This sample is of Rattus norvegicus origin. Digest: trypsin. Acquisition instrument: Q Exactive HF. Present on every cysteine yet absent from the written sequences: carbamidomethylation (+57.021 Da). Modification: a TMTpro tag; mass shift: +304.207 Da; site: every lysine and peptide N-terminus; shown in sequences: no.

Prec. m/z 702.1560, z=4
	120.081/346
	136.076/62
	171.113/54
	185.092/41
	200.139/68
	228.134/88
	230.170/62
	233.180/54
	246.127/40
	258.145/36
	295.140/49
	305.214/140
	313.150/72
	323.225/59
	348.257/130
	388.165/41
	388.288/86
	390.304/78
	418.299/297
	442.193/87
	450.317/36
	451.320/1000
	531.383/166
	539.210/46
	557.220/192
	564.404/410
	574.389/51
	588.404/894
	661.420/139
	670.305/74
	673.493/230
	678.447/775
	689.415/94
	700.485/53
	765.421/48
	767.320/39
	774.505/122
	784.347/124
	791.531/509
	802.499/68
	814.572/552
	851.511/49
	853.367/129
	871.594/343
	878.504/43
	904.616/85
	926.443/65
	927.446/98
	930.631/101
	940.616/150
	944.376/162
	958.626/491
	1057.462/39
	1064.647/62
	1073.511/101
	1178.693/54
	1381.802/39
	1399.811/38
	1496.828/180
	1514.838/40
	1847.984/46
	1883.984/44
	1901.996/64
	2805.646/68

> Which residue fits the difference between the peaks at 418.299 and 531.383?
Here the gap is 113.084, a match for leucine or isoleucine (L/I) with its residue mass of 113.084.

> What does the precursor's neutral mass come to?
2804.595 Da, the result of (m/z minus 1.00728) times 4.

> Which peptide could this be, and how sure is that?
1. ILGILGSPSQEDLNCIINLK, probability 0.99

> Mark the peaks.
451.320 y1
588.404 b3
678.447 y3
814.572 b5
791.531 y4
958.626 b7
564.404 y2
871.594 b6
418.299 b1
557.220 int(PSQED)
1496.828 b12-H2O
531.383 b2
940.616 b7-H2O
305.214 cleaved tag
661.420 y3-NH3
774.505 y4-NH3
930.631 a7
228.134 int(LN)
442.193 int(PSQE)
904.616 y5
390.304 a1
670.305 int(PSQEDL)
313.150 int(PSQ)
200.139 int(LN-CO)
1901.996 b15
1064.647 y6
171.113 int(LG)
1178.693 y7
295.140 int(PSQ-H2O)
1847.984 y13
1883.984 b15-H2O
185.092 int(SP)
388.165 int(LNC)
1514.838 b12
1381.802 b11-H2O
1399.811 b11
258.145 int(LGS)

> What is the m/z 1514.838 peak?
m/z: 1514.838 | Ion: b12 | Description: the first 12 residues (ILGILGSPSQED), charge 1+